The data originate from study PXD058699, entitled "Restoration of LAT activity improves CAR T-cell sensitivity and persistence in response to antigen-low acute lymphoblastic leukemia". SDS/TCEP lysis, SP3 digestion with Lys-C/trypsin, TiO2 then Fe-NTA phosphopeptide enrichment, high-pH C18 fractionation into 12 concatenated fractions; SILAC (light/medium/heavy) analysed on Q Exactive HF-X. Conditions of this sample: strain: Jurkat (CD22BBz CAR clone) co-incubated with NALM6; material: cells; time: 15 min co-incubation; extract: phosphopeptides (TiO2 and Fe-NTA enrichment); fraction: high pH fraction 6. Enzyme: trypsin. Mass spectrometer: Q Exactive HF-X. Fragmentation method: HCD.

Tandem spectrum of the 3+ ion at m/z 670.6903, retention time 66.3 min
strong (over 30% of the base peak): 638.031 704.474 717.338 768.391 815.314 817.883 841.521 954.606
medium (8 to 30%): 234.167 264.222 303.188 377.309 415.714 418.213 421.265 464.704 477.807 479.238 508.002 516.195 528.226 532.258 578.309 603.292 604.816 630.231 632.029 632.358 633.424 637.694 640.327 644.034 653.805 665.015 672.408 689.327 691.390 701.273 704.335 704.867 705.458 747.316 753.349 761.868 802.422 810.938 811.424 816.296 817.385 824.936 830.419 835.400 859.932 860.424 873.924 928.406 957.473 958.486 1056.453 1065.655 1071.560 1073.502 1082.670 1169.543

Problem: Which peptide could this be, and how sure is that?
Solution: {"R(+6.02)AS(+79.97)DGGANIQLHAQQLLK(+4.03)": "high, 99%"}

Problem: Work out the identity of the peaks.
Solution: prec-H3PO4³⁺ at 638.031, b8 at 815.314, y7 at 841.521, b8-H3PO4 at 717.338, b15-H3PO4²⁺ at 768.391, y6 at 704.474, y8 at 954.606, b15²⁺+i at 817.883, y7²⁺ at 421.265, b10-H3PO4 at 958.486, b15²⁺ at 817.385, b16-H3PO4²⁺ at 824.936, b14²⁺ at 753.349, y2 at 264.222, b11-H3PO4 at 1071.560, b10 at 1056.453, b4-H3PO4 at 418.213, b9-H3PO4 at 830.419, y9 at 1082.670, b2 at 234.167, b9 at 928.406, b11 at 1169.543, b16²⁺ at 873.924, b4 at 516.195, b6 at 630.231, b13-H3PO4²⁺ at 640.327, y9-NH3 at 1065.655, b7 at 701.273, b3-H3PO4 at 303.188, y8²⁺ at 477.807, b9²⁺ at 464.704, b13²⁺ at 689.327, prec-NH3³⁺ at 665.015, b12²⁺ at 653.805, b7-H3PO4 at 603.292, b12-H3PO4²⁺ at 604.816, y5 at 633.424, b6-H3PO4 at 532.258, b9-H3PO4²⁺ at 415.714, y3 at 377.309

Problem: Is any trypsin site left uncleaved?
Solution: None.